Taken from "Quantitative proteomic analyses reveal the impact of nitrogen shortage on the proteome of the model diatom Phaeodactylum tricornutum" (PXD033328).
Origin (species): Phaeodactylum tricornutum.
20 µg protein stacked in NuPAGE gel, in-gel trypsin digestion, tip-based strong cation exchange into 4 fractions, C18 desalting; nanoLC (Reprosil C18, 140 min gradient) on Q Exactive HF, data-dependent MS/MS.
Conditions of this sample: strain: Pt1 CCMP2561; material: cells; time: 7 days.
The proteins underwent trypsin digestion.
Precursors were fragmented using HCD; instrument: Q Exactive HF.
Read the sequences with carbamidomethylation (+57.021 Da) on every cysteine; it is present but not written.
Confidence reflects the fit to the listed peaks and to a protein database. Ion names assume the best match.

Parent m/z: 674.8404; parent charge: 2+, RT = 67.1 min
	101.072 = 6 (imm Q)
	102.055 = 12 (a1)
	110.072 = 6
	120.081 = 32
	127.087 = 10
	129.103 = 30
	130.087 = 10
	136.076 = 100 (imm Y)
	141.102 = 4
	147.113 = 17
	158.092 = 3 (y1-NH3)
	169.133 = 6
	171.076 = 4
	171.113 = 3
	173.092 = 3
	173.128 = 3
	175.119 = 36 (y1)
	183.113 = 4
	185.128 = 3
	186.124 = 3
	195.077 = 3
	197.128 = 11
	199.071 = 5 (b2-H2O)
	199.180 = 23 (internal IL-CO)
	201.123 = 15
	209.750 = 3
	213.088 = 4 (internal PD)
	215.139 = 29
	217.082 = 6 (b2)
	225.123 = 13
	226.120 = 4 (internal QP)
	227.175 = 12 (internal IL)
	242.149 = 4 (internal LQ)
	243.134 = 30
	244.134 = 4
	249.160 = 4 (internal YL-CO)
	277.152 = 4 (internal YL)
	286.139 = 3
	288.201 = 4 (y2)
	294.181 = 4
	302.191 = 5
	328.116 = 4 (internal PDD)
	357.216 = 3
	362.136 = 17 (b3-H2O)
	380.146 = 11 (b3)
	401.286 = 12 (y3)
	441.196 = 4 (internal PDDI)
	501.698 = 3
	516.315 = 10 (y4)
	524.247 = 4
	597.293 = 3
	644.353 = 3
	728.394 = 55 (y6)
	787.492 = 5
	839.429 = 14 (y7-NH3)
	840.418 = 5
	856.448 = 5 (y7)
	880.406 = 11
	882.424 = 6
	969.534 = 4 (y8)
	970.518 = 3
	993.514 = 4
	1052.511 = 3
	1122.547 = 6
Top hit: ESYLQPDDILR 99%
Formula: C59H93N15O21; Precursor error: -0.6 ppm; Share of listed intensity explained: 53%; Bond coverage: 8 of 10; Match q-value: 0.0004; Source protein: Biotin carboxylase (PTTT1_LOCUS44121, A0A8J9SUM0); Protein positions: 57-67; Protein's organism: Phaeodactylum tricornutum; Residues the ladder does not order: E1-S2, P6-D7